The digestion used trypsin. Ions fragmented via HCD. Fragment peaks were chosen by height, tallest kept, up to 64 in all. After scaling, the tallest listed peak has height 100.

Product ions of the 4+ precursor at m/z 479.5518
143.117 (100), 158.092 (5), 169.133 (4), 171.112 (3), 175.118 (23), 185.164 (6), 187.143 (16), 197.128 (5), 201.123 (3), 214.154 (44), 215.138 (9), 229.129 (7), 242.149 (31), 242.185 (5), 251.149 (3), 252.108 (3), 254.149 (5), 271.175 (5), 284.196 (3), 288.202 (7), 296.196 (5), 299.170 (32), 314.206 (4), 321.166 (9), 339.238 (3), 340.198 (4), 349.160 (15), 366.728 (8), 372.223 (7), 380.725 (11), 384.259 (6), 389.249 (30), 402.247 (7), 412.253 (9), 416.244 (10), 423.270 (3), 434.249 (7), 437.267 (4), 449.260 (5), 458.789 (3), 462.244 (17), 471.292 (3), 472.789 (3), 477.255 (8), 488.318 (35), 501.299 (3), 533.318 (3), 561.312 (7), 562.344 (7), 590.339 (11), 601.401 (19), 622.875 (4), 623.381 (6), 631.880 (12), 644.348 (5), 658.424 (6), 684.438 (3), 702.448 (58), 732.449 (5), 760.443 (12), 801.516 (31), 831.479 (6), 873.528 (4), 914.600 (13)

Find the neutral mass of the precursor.
The calculation (m/z − 1.00728) × 4 returns 1914.178 Da.

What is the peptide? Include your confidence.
{"(cam)-LAGLLKPGGHLVTLVTLR": "90%"}

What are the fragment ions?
{"143.117": "a1", "702.448": "y6", "214.154": "a2", "488.318": "y4", "299.170": "b3", "242.149": "b2", "801.516": "y7", "389.249": "y3", "175.118": "y1", "601.401": "y5", "462.244": "PGGHL internal", "187.143": "TL-CO internal", "349.160": "PGGH internal", "914.600": "y8", "631.880": "y12++", "412.253": "b4", "215.138": "TL internal", "561.312": "PGGHLV internal", "288.202": "y2", "623.381": "y12-H2O++ 13C", "384.259": "a4", "242.185": "LK internal", "271.175": "a3", "197.128": "TL-H2O internal", "296.196": "LVT-H2O internal", "158.092": "y1-NH3", "622.875": "y12-H2O++", "314.206": "LVT internal", "340.198": "KPGG internal", "501.299": "b10++", "339.238": "LKP internal", "471.292": "y4-NH3", "251.149": "HL internal", "684.438": "y6-H2O", "252.108": "GGH internal", "284.196": "GLL internal", "171.112": "b1", "201.123": "VT internal"}

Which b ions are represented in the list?
b1, b2, b3, b4 and b10.